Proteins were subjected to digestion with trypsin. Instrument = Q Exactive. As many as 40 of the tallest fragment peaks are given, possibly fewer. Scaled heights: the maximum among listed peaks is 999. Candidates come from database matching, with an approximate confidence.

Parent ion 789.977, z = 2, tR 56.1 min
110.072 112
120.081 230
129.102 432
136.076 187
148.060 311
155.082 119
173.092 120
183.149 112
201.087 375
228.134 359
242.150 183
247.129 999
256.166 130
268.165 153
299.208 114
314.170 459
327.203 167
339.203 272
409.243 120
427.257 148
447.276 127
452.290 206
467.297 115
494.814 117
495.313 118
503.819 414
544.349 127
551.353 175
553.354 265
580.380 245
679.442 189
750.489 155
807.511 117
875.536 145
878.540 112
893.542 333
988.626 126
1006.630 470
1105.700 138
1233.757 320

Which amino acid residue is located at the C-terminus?
Glutamate, written E.

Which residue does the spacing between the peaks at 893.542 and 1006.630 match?
The step is 113.088; leucine or isoleucine (L/I) has residue mass 113.084 and matches it.

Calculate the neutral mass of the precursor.
Mass (neutral) 1577.939 Da, computed as (m/z − 1.00728) × 2.

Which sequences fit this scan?
EALLKPLQLVAGVVE
Certainty: 0.99

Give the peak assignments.
y1 148.06, a2 173.09, b2 201.09, VAG internal 228.13, LQ internal 242.15, y2 247.13, GVV internal 256.17, b3 314.17, VAGV internal 327.20, PLQ internal 339.20, b4-H2O 409.24, b4 427.26, b8^2+ 447.28, PLQL internal 452.29, KPLQ internal 467.30, b9-H2O^2+ 494.81, b9-H2O^2+ 13C 495.31, b9^2+ 503.82, b10-H2O^2+ 544.35, PLQLV internal 551.35, b10^2+ 553.35, b8-H2O 875.54, b8 893.54, b9-H2O 988.63, b9 1006.63, b10 1105.70, b12 1233.76

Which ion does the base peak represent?
mz=247.129; ion=y2; description=the last 2 residues (VE), charge 1+